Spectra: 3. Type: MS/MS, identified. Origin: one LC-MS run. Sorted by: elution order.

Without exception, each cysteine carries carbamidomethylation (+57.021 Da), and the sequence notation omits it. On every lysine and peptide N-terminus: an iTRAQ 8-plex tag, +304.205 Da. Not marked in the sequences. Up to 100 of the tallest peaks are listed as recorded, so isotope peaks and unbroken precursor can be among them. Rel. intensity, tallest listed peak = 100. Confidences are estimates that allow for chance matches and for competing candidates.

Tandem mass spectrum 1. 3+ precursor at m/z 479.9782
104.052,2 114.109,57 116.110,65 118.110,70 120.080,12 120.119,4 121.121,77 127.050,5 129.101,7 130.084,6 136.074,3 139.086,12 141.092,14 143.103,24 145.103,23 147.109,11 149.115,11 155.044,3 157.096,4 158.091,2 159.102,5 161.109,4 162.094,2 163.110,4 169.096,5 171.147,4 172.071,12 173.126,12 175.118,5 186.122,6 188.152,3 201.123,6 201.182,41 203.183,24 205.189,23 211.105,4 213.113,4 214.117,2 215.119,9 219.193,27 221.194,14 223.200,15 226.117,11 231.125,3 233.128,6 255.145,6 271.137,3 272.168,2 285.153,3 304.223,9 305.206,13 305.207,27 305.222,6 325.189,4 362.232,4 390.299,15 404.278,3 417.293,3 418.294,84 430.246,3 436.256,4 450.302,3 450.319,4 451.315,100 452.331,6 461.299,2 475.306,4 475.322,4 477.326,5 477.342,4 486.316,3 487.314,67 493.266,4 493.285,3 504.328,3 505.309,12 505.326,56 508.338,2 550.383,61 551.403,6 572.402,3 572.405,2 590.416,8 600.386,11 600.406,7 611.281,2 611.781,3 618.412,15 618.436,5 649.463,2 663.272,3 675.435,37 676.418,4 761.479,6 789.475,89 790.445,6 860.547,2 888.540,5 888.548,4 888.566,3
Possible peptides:
  ISIGNVVK (confidence 99%)
Mods: only the fixed ones | Theoretical neutral mass: 1436.9176 Da | Error: -3.4 ppm | Share of listed intensity explained: 62% | Backbone bonds with an ion: 7 of 7 | Source protein: Talin 1 (TLN1, A0ABI7X3Y4) | Species: Felis catus
Peak identities: 114.109 reporter ion, 116.110 reporter ion, 118.110 reporter ion, 120.119 reporter ion, 121.121 reporter ion, 172.071 int GN, 173.126 int SI-CO, 186.122 int NV-CO, 201.123 int SI, 214.117 int NV, 285.153 int IGN, 390.299 a1, 418.294 b1, 451.315 y1, 477.326 a2, 487.314 b2-H2O, 505.326 b2, 550.383 y2, 590.416 a3, 600.406 b3-H2O, 618.412 b3, 649.463 y3, 675.435 b4, 761.479 a5, 789.475 b5, 860.547 a6, 888.548 b6

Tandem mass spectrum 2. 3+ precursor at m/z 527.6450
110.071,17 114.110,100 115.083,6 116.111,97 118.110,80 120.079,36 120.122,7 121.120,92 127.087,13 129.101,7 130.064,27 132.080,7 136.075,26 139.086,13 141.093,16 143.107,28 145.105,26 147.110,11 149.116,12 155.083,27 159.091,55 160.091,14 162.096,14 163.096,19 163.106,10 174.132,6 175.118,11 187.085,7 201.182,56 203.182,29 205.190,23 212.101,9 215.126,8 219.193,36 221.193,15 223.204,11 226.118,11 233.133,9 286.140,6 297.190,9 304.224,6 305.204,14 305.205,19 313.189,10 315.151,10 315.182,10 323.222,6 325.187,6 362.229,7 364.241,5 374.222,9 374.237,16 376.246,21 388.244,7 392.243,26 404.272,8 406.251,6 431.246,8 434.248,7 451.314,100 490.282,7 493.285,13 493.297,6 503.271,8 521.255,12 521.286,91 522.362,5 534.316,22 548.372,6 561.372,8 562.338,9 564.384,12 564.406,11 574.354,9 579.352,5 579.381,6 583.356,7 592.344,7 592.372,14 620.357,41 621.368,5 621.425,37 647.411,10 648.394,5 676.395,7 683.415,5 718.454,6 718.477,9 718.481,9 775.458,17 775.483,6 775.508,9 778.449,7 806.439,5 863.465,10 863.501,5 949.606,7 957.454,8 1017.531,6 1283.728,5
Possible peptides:
  SEVWGPGLK (confidence 99%)
Mods: only the fixed ones | Theoretical neutral mass: 1579.9184 Da | Error: -3.3 ppm | Share of listed intensity explained: 45% | Backbone bonds with an ion: 8 of 8 | Source protein: Glycosyl transferase CAP10 domain-containing protein (POGLUT2, A0ABI7WEZ1) | Species: Felis catus
Peak identities: 114.110 reporter ion, 116.111 reporter ion, 118.110 reporter ion, 120.122 reporter ion, 121.120 reporter ion, 159.091 W immonium, 325.187 int GPGL, 392.243 b1, 451.314 y1, 493.297 a2, 503.271 b2-H2O, 521.286 b2, 564.406 y2, 592.372 a3, 620.357 b3, 621.425 y3, 718.477 y4, 775.508 y5, 806.439 b4, 863.465 b5, 1017.531 b7

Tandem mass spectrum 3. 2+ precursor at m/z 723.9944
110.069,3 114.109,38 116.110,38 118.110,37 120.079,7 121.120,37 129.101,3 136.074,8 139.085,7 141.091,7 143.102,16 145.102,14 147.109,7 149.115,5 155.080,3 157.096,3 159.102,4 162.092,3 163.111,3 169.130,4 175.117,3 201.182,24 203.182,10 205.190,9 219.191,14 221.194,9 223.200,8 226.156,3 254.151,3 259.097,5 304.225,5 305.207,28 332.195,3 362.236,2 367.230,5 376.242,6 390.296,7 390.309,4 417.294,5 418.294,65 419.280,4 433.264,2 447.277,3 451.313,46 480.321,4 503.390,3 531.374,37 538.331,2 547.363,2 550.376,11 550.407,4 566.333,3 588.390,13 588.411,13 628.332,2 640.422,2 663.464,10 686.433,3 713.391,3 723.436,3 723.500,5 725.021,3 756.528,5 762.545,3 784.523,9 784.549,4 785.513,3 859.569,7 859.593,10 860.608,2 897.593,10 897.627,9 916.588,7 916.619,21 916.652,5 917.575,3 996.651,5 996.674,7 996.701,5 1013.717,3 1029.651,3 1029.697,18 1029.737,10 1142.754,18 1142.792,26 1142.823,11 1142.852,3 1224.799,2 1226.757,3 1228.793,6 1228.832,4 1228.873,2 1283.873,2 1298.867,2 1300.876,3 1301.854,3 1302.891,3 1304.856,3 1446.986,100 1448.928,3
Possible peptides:
  LLGPVLVK (confidence 99%)
Mods: only the fixed ones | Theoretical neutral mass: 1445.9795 Da | Error: -3.6 ppm | Share of listed intensity explained: 54% | Backbone bonds with an ion: 7 of 7 | Source protein: Prefoldin subunit 6 (PFDN6, A0ABI8ABY3) | Species: Felis catus
Peak identities: 114.109 reporter ion, 116.110 reporter ion, 118.110 reporter ion, 121.120 reporter ion, 254.151 int GPV, 390.296 a1, 418.294 b1, 451.313 y1, 503.390 a2, 531.374 b2, 550.376 y2, 588.411 b3, 663.464 y3, 756.528 a5, 762.545 y4, 784.523 b5, 859.593 y5, 897.593 b6, 916.619 y6, 996.674 b7, 1029.697 y7, 1446.986 p

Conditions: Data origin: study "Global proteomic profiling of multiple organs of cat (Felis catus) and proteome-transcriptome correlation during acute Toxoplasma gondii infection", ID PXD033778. The sample under study is from Felis catus. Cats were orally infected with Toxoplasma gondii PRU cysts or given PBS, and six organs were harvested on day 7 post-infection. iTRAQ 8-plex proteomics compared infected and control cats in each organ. Recorded for this sample: time: 7 days post-infection. Digestion protease: trypsin. MS instrument: TripleTOF 5600.